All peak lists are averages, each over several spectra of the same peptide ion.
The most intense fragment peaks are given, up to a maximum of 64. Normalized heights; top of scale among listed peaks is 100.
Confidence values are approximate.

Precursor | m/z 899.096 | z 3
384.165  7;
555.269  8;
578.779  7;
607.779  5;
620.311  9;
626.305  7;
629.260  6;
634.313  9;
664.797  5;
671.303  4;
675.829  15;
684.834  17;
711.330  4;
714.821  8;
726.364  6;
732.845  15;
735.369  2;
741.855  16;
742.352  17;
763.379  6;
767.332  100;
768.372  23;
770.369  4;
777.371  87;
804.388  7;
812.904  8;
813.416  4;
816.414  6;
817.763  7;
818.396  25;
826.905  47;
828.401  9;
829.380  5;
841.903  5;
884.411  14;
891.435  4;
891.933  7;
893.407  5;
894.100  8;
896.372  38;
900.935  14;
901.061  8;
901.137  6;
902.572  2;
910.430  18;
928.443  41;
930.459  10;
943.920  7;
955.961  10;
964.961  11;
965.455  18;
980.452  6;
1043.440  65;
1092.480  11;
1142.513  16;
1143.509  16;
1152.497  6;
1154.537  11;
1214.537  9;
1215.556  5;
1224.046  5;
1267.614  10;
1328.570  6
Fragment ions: y7^2 384.165; internal PEITN 555.269; internal PEITNA 626.305; b5 629.260; b11^2 634.313; b12-18^2 675.829; b12^2 684.834; y13^2 714.821; b13-18^2 732.845; b13^2 741.855; b6 742.352; y7 767.332; b14-18^2 768.372; b14^2 777.371; b15-17^2 818.396; b15^2 826.905; b7 829.380; y16^2 884.411; b16-18^2 891.435; b16-17^2 891.933; prec-17^3 893.407; y8 896.372; b8-18 910.430; b8 928.443; b17-18^2 955.961; b17^2 964.961; b17^2 13C 965.455; y9 1043.440; y10 1142.513; y10 13C 1143.509; b10 1154.537; b11 1267.614
Top hit: AYHEQLSVPEITNAVFEPSSM[+15.9949]MAK (50%) or AYHEQLSVPEITNAVFEPSSMM[+15.9949]AK (45%)

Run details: The sample is from Zea mays. How were the ions fragmented? By CID.